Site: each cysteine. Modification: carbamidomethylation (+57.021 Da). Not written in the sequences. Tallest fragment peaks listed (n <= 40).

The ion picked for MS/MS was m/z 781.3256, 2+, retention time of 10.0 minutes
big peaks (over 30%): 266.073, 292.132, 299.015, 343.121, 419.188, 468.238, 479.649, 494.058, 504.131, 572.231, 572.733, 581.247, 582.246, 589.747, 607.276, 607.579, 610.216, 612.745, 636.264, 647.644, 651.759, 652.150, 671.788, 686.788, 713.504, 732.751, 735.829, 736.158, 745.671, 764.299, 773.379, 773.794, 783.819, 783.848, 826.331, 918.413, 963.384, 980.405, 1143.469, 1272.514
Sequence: ENHAGIDENYQAGGS (0.45)
Neutral mass: 1560.637 Da
Peaks accounted for: 419.188 y(5), 572.231 b(10) 2+, 572.733 b(10) 2+ iso1, 582.246 y(6), 636.264 b(11) 2+, 671.788 b(12) 2+, 963.384 b(9)-NH3, 980.405 b(9), 1143.469 b(10)

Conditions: Cleaved with trypsin. What were the spectra measured on? timsTOF Pro.